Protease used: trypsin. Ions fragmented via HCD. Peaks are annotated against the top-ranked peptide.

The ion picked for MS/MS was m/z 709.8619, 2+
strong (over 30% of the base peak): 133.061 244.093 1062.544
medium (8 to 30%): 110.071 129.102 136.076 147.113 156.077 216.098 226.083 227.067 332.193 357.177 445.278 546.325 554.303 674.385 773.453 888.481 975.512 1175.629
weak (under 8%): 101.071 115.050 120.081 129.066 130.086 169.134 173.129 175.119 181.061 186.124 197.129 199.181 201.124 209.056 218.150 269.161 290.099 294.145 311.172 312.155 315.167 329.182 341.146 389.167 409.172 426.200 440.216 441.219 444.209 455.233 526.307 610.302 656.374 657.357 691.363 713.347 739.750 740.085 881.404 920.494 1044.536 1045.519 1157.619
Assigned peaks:
147.113: y1 +K
218.150: y2 +A
332.193: y3 +N
445.278: y4 +L
546.325: y5 +T
674.385: y6 +Q
773.453: y7 +V
888.481: y8 +D
975.512: y9 +S
1062.544: y10 +S
1175.629: y11 +L
244.093: b2 +DQ
357.177: b3 +L
444.209: b4 +S
129.102: y1-18
130.086: y1-17
201.124: y2-17
315.167: y3-17
656.374: y6-18
657.357: y6-17
1044.536: y10-18
1045.519: y10-17
1157.619: y11-18
226.083: b2-18
227.067: b2-17
426.200: b4-18
216.098: a2
329.182: a3
290.099: int(SSD)
389.167: int(SSDV)
101.071: immonium Q
Possible identities:
* DQLSSDVQTLNAK (99%)
Calculated mass: 1417.7049 Da
Precursor mass error: +3.1 ppm
Bonds covered: 11 of 12
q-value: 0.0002
Precursor neutral mass: 1417.709 Da
Cleavage: one end was not made by the enzyme
Stretches of unproven order: D1-Q2